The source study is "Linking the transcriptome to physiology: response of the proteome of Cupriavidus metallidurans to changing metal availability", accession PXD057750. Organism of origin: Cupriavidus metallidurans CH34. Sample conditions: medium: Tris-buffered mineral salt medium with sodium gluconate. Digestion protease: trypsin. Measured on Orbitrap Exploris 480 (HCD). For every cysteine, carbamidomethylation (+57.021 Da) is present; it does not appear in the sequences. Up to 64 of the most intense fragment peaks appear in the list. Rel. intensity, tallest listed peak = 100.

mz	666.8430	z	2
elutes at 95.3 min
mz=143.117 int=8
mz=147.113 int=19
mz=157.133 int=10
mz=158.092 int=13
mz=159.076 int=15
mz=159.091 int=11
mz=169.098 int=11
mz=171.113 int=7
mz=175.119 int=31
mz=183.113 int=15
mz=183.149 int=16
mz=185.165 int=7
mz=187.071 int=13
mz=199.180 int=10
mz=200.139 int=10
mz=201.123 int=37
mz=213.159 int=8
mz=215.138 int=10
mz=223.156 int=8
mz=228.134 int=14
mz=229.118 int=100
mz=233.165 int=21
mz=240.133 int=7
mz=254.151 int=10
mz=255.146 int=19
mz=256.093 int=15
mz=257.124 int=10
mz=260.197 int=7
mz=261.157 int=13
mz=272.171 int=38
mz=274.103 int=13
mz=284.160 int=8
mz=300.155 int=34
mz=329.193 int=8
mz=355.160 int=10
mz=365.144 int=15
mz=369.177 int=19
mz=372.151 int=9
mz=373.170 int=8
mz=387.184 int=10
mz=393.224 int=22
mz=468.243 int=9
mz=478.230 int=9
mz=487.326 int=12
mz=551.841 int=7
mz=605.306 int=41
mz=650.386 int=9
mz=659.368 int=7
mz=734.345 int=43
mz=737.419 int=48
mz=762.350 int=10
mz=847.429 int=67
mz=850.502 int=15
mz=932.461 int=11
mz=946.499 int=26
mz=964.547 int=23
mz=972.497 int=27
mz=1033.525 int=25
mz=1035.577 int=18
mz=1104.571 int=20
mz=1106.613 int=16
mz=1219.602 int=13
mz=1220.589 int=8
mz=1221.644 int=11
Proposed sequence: IDASVIEGFEPR - 99%
Precursor mass error: -0.5 ppm; Cleavages seen: 10 of 11; Protein's organism: Cupriavidus metallidurans
Peak annotations: 158.092 [y1-NH3]; 159.076 [internal AS]; 175.119 [y1]; 185.165 [internal VI-CO]; 187.071 [internal DA]; 201.123 [a2]; 213.159 [internal VI]; 229.118 [b2]; 255.146 [y2-NH3]; 256.093 [internal DAS-H2O]; 272.171 [y2]; 274.103 [internal DAS]; 300.155 [b3]; 369.177 [b4-H2O]; 373.170 [internal DASV]; 387.184 [b4]; 468.243 [b5-H2O]; 605.306 [y5]; 734.345 [y6]; 847.429 [y7]; 932.461 [b9]; 946.499 [y8]; 1033.525 [y9]; 1104.571 [y10]; 1219.602 [y11]